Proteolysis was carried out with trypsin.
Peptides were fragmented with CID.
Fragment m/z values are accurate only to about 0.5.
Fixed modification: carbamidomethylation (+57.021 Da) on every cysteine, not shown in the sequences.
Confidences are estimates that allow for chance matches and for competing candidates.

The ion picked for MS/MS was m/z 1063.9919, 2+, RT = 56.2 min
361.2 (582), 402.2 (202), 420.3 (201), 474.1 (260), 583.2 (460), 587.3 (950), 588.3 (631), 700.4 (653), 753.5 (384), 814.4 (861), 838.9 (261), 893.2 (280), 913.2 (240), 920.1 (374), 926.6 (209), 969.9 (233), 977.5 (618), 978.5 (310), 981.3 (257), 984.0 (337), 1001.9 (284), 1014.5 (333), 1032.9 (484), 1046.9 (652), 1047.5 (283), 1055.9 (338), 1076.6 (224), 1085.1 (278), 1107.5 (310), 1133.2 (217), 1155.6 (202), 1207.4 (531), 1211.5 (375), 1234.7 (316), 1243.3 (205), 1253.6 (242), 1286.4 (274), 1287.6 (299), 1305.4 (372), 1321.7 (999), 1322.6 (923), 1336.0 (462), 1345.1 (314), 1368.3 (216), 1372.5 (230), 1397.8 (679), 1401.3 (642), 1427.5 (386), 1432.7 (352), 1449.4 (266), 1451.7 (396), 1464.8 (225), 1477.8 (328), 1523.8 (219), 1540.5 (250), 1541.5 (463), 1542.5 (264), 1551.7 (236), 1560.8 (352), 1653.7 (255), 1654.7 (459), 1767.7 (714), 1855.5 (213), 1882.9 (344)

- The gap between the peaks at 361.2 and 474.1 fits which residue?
  Difference 112.9, in line with leucine or isoleucine (L/I) (residue mass 113.1).

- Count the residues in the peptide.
  Its length is 17 residues.

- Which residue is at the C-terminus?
  Residue: lysine (K).

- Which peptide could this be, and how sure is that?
  CEMEQQSQEYNILLDVK, probability 0.99

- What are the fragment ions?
  - 361.2: y3
- 474.1: y4
- 587.3: y5
- 700.4: y6
- 814.4: y7
- 977.5: y8
- 1234.7: y10
- 1321.7: y11
- 984.0: y16++
- 893.2: b7
- 1427.5: b11
- 1540.5: b12
- 1653.7: b13
- 1055.9: precursor-NH3++
- 978.5: y8 M+1
- 1322.6: y11 M+1